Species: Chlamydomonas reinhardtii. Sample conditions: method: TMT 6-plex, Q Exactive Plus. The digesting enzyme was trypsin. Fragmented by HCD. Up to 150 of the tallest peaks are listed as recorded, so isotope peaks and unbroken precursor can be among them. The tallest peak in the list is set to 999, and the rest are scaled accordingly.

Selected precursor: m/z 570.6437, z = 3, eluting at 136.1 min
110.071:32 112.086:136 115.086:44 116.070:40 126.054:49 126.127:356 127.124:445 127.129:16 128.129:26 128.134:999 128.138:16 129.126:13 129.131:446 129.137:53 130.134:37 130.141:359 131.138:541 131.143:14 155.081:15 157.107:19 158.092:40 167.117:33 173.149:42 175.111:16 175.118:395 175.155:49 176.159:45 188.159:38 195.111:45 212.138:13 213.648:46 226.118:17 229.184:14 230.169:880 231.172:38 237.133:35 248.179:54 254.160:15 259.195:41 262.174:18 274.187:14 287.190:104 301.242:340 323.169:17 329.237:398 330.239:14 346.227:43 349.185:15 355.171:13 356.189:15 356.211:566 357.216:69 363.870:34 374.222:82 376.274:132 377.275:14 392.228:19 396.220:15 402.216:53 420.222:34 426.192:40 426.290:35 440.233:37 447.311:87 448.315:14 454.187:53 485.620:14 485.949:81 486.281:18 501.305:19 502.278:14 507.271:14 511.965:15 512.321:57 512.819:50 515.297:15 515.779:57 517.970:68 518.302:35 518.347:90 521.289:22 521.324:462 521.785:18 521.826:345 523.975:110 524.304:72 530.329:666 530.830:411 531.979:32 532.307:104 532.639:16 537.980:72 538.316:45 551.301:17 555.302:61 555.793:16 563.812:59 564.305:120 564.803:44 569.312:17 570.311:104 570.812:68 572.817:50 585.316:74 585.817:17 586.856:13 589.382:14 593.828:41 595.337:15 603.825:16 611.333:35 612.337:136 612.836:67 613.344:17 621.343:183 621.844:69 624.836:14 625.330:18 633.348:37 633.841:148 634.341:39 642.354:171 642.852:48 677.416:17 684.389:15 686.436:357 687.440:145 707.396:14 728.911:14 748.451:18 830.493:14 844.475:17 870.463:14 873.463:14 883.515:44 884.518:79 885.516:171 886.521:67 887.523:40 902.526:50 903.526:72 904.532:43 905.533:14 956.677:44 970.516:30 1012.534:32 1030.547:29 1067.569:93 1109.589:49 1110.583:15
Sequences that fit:
* (+229.16)-VPPPGAPRPGS(+79.97)GRR (confidence 90%)
Calculated mass: 1708.9089 Da | Cleavages seen: 6 of 13 | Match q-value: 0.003 | Source protein: SAM domain-containing protein (CHLRE_01g004550v5, A0A2K3E531) | Protein positions: 580-593 | Organism: Chlamydomonas reinhardtii | Residues the ladder does not order: P3-G5, P7-R8, P9-R13
Fragment ions: imm(R-NH3) at 112.09; reporter at 126.13; reporter at 127.12; reporter at 127.13; reporter at 128.13; reporter at 128.13; reporter at 128.14; reporter at 129.13; reporter at 129.13; reporter at 129.14; reporter at 130.13; reporter at 130.14; reporter at 131.14; reporter at 131.14; y1-H2O at 157.11; y1-NH3 at 158.09; y1 at 175.12; whole tag at 230.17; whole tag isotope at 231.17; a1 at 301.24; b1 at 329.24; b1 isotope at 330.24; b2 at 426.29; b8++ at 501.31; precursor-H3PO4+++ at 537.98; precursor-H3PO4+++ isotope at 538.32; y12-H3PO4++ at 593.83; y6-H3PO4 at 611.33; y13-H3PO4++ at 642.35; y13-H3PO4++ isotope at 642.85; b5 at 677.42; b6 at 748.45